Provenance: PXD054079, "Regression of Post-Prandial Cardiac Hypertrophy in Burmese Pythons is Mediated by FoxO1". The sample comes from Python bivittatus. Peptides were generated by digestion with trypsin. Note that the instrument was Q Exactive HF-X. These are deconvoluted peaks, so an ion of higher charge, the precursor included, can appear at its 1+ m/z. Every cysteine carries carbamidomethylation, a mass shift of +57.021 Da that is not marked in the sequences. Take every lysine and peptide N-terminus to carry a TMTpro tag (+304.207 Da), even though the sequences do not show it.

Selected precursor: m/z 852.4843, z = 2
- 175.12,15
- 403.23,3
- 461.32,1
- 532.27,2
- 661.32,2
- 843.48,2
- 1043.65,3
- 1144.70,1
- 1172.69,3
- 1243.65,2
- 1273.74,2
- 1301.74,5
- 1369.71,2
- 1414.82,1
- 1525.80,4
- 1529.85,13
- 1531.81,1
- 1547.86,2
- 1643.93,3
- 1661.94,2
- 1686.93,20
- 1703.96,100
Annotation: 175.12 is y1 | 403.23 is y3 | 532.27 is y4 | 661.32 is y5 | 1243.65 is y10 | 461.32 is b1 | 1043.65 is b6 | 1172.69 is b7 | 1301.74 is b8 | 1414.82 is b9 | 1529.85 is b10 | 1144.70 is a7 | 1273.74 is a8 | 843.48 is prec-H2O++ | 1703.96 is prec
Leading candidate: RIQLVEEELDR (confidence 99%)
Mods: only the fixed ones
Calculated mass: 1702.9538 Da
Mass error: +0.1 ppm
Backbone bonds with an ion: 6 of 10
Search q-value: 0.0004
Neutral mass: 1702.954 Da
Order not shown by the fragments: I2-E6